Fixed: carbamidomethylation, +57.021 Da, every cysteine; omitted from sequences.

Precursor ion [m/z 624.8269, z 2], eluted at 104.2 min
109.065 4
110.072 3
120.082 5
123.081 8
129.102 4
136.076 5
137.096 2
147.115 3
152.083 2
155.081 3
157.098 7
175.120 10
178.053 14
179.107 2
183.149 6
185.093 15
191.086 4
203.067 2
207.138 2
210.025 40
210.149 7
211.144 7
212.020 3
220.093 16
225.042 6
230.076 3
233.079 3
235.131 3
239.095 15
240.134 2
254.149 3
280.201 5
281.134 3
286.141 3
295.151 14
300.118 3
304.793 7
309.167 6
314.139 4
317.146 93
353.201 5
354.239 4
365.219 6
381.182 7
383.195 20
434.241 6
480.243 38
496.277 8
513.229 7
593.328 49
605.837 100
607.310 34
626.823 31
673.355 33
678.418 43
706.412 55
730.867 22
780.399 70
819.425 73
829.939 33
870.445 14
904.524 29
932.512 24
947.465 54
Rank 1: LPPGLDLPEPSN, 99%
Theoretical neutral mass: 1247.6398 Da; Observed mass: 1247.639 Da; Residues the ladder does not order: L1-P2, P3-G4, L5-D6, P8-E9, S11-N12
Peaks accounted for:
mz,ion
317.146,y(3)
706.412,b(7)
593.328,b(6)
678.418,a(7)
480.243,int. PPGLD
932.512,b(9)
383.195,int. PGLD
220.093,y(2)
496.277,int. PGLDL
211.144,b(2)
365.219,b(4)
183.149,a(2)
280.201,a(3)
286.141,int. GLD
300.118,y(3)-NH3
203.067,y(2)-NH3

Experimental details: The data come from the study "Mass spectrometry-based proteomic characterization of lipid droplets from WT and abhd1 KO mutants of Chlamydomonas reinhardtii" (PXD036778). The sample was taken from Chlamydomonas reinhardtii. Conditions of this sample: material: isolated lipid droplets; treatment: nitrogen starvation; genotype: abhd1-1 knockout. The digestion used trypsin. Mass spectrometer: Q Exactive HF.